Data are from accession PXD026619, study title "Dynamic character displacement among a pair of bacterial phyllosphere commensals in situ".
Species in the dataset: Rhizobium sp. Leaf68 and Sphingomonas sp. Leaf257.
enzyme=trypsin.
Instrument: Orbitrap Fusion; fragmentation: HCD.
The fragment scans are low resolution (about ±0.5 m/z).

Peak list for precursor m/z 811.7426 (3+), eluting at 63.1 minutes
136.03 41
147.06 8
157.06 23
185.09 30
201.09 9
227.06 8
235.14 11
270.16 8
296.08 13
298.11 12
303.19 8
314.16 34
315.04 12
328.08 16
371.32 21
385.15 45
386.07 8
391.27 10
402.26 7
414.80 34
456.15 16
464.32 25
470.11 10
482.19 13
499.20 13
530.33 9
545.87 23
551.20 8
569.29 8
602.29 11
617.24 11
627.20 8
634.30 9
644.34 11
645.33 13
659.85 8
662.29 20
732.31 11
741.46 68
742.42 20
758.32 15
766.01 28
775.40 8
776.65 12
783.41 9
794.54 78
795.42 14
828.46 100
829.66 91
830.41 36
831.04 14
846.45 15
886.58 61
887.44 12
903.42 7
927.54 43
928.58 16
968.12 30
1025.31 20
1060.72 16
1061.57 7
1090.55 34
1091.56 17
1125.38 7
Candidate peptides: {"SPEANYLAGPDDIYVSPNQVRK": 0.99}
Modifications: none; Mass error: +3.6 ppm; Measured neutral mass: 2432.206 Da; Stretches of unproven order: S1-P2, P10-D11, D12-I13
Fragment annotation:
- 147.06: y(1)
- 303.19: y(2)
- 402.26: y(3)
- 530.33: y(4)
- 644.34: y(5)
- 741.46: y(6)
- 371.32: y(6)^2
- 828.46: y(7)
- 414.80: y(7)^2
- 927.54: y(8)
- 464.32: y(8)^2
- 1090.55: y(9)
- 545.87: y(9)^2
- 659.85: y(11)^2
- 766.01: y(13)^2
- 794.54: y(14)^2
- 830.41: y(15)^2
- 886.58: y(16)^2
- 968.12: y(17)^2
- 1025.31: y(18)^2
- 1060.72: y(19)^2
- 1125.38: y(20)^2
- 185.09: b(2)
- 314.16: b(3)
- 385.15: b(4)
- 499.20: b(5)
- 662.29: b(6)
- 775.40: b(7)
- 846.45: b(8)
- 903.42: b(9)
- 296.08: b(3)-H2O
- 482.19: b(5)-NH3
- 758.32: b(7)-NH3
- 157.06: a(2)
- 634.30: a(6)
- 136.03: Imm-Y
- 386.07: b(4) 13C
- 742.42: y(6) 13C
- 928.58: y(8) 13C
- 1091.56: y(9) 13C